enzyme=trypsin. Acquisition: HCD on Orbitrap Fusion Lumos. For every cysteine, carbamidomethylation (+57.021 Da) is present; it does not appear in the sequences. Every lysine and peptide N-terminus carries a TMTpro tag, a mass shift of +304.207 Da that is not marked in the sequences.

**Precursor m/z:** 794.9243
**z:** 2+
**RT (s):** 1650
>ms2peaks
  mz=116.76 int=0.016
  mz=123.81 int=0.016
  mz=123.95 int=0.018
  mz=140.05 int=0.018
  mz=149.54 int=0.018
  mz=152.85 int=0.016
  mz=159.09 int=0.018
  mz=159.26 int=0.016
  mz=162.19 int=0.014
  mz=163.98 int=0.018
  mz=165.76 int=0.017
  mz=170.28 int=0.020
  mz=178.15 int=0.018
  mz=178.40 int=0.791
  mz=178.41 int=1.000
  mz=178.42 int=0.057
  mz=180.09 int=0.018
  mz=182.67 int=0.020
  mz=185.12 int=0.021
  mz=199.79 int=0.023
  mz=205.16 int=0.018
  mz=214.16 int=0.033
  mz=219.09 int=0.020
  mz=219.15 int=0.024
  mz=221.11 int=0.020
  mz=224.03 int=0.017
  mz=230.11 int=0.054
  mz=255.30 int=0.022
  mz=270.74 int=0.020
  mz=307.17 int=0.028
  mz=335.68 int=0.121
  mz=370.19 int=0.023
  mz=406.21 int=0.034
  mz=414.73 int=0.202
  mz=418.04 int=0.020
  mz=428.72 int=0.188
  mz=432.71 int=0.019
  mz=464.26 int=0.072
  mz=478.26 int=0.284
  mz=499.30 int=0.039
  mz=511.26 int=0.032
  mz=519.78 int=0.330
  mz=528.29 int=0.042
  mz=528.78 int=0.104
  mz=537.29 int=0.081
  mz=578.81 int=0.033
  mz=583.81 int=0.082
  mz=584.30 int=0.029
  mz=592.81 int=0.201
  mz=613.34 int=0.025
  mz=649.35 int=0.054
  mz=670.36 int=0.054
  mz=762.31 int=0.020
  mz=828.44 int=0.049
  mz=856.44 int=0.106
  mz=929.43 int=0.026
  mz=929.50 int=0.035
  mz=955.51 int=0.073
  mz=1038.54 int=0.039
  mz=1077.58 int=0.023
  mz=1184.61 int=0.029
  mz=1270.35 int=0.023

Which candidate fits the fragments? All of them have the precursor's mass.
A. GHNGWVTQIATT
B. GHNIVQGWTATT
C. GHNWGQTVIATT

A, sequence GHNGWVTQIATT. The matched b and y ions number 11 for A, 4 for B and 7 for C.

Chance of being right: 99%
Identified fragments: 221.11 [y2], 499.30 [b2], 613.34 [b3], 670.36 [b4], 856.44 [b5], 955.51 [b6], 478.26 [b6^2], 528.78 [b7^2], 1184.61 [b8], 592.81 [b8^2], 649.35 [b9^2], 1038.54 [b7-H2O], 519.78 [b7-H2O^2], 583.81 [b8-H2O^2], 584.30 [b8-NH3^2], 828.44 [a5], 159.09 [imm. W]